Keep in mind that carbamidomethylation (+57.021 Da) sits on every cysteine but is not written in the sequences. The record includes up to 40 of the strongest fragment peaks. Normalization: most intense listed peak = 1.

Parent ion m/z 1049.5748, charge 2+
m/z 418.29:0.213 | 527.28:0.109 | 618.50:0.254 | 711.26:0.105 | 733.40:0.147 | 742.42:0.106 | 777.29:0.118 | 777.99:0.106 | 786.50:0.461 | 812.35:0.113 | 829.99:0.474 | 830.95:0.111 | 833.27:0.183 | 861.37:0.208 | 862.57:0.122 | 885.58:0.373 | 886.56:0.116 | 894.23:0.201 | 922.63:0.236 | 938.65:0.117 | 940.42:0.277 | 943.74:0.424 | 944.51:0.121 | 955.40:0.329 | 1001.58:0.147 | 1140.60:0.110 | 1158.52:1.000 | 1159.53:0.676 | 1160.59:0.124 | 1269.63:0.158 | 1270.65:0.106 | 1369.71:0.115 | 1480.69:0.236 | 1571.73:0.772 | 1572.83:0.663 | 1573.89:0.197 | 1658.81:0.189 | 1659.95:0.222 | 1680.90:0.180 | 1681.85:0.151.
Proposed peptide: VLVQSPSTQPAEKDTVTIGK (confidence 99%)
Modified residues: none
Error: +1.6 ppm
Protein's organism: Homo sapiens
Neutral mass: 2097.135 Da
Fragment ions:
418.29 → y4
527.28 → b5
618.50 → y6
711.26 → b7
733.40 → y7
786.50 → y15++
812.35 → b8
829.99 → y16++
861.37 → y8
862.57 → y8 M+1
894.23 → y17++
922.63 → b9-H2O
940.42 → b9
943.74 → y18++
1140.60 → y11-H2O
1158.52 → y11
1159.53 → y11 M+1
1269.63 → y12-NH3
1270.65 → y12-NH3 M+1
1369.71 → y13-H2O
1480.69 → b14
1571.73 → y15
1572.83 → y15 M+1
1658.81 → y16
1659.95 → y16 M+1
1680.90 → b16
1681.85 → b16 M+1

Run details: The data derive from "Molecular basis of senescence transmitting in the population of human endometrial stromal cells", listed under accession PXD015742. This sample is of Homo sapiens origin. Recorded for this sample: strain: endometrial stromal cells from menstrual blood; material: conditioned medium (secretome); treatment: sublethal H2O2 oxidative stress (senescent); time: 7 days after oxidative stress; medium: serum-free DMEM/F12, 16 h conditioning. Digestion enzyme: trypsin. Run on LTQ Orbitrap Velos. The fragment scans are low resolution (about ±0.5 m/z).